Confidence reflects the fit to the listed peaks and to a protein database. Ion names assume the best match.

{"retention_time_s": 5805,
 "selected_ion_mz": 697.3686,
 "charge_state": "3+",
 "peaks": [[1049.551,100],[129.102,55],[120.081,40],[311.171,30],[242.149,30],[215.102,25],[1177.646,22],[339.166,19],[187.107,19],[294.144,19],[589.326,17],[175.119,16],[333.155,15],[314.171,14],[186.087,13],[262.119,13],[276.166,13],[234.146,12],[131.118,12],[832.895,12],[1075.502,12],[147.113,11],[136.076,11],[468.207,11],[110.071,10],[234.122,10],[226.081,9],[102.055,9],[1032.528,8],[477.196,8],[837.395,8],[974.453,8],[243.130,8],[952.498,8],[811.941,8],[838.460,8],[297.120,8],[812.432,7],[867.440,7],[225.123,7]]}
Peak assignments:
* 175.119 = y1
* 838.460 = y6
* 952.498 = y7
* 1049.551 = y8
* 1177.646 = y9
* 589.326 = y9++
* 811.941 = y13++
* 226.081 = b2
* 339.166 = b3
* 468.207 = b4
* 1032.528 = y8-NH3
* 311.171 = a3
* 186.087 = int(AN)
* 234.122 = int(NF-CO)
* 242.149 = int(QL)
* 262.119 = int(NF)
* 314.171 = int(IEA)
* 333.155 = int(ANF)
* 102.055 = immonium E
* 120.081 = immonium F
Leading candidate: [Gln->pyro-Glu]-QNIEANFIKPNFQQLFR
Probability: 99%
PTMs: cyclisation to pyroglutamate on the N-terminus
Chemical formula: C97H144N26O26
Theoretical neutral mass: 2089.0745 Da
Precursor mass error: +4.5 ppm
Matched intensity: 60%
Cleavages seen: 8 of 16
From protein: Serine/threonine/tyrosine-interacting protein (STYX, Q8WUJ0)
Observed mass: 2089.084 Da

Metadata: Derived from Homo sapiens. Sample conditions: material: liver tissue; method: LC-MS/MS, Q Exactive HF. Digestion: trypsin. The fragments were produced by HCD.